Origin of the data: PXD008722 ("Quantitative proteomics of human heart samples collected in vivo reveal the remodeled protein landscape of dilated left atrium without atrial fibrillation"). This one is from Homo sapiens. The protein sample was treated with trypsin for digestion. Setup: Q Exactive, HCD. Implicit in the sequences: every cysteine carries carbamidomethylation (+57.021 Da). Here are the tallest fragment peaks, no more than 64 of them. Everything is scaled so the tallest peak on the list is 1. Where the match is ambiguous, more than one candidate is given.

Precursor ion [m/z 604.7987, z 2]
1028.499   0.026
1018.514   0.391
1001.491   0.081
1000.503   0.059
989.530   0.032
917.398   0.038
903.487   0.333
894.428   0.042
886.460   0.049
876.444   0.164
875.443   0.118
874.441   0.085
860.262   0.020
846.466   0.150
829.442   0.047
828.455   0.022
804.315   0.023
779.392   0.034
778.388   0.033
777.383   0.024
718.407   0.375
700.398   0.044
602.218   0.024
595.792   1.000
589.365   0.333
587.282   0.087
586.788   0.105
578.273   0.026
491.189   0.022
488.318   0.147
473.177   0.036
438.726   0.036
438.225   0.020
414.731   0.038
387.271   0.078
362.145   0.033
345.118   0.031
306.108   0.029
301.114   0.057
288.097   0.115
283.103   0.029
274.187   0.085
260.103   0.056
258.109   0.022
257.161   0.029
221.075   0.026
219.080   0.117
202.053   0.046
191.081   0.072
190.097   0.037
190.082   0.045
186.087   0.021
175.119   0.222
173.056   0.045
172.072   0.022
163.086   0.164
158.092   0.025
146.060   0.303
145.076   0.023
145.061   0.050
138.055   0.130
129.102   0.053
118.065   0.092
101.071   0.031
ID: W[Trp->Kynurenin]DGQETTLVR - 90%
Mods: oxidation to kynurenine on W1; Molecular formula: C51H81N15O19; Cleavages seen: 9 of 9; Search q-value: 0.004; Organism: Homo sapiens; Neutral mass: 1207.583 Da; Order taken from the database: none
Marked peaks:
175.119: y1
274.187: y2
387.271: y3
488.318: y4
589.365: y5
718.407: y6
846.466: y7
903.487: y8
1018.514: y9
306.108: b2
491.189: b4
158.092: y1-NH3
257.161: y2-NH3
700.398: y6-H2O
828.455: y7-H2O
829.442: y7-NH3
414.731: y7-H2O++
886.460: y8-NH3
1000.503: y9-H2O
1001.491: y9-NH3
288.097: b2-H2O
345.118: b3-H2O
473.177: b4-H2O
602.218: b5-H2O
804.315: b7-H2O
917.398: b8-H2O
163.086: a1
595.792: precursor-H2O++
145.061: internal DG-CO
173.056: internal DG
186.087: internal GQ
258.109: internal QE
301.114: internal DGQ
101.071: imm(Q)